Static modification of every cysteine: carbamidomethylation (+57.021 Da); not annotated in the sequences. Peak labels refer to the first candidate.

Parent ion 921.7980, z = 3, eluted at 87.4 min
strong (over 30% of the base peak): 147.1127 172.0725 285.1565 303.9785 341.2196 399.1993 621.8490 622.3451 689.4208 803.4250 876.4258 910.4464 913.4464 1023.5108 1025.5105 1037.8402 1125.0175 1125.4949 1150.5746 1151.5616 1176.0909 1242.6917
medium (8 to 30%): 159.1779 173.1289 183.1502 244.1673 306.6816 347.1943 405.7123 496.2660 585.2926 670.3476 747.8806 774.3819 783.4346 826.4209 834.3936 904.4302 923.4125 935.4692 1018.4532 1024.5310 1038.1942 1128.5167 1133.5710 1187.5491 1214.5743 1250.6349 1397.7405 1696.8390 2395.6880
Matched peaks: 147.1127 is y1 +K; 399.1993 is y3 +HD; 670.3476 is y6 +SAI; 783.4346 is y7 +L; 1397.7405 is y13; 904.4302 is y17++; 1025.5105 is y19++ +LE; 1176.0909 is y22++ +STL; 172.0725 is b2 +GN; 285.1565 is b3 +L; 1150.5746 is b11; 1133.5710 is b11-NH3
Top candidate: GNLQSTLLEGHDTALSDLDLSAIHDK
Estimated confidence: high
Alternatives: n/a
Mods: none; Molecular formula: C117H191N33O44; Precursor mass error: -0.0 ppm; Measured neutral mass: 2762.372 Da; Residues the ladder does not order: G1-N2, S5-L7, L8-E9, G10-H11, D12-T13, A14-D19, S21-I23, H24-D25

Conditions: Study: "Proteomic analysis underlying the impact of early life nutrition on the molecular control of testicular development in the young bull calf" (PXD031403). Sample origin: Bos taurus. The sample: material: testes parenchyma. Protease used: trypsin. The measurements used Q Exactive as the mass spectrometer and HCD for fragmentation.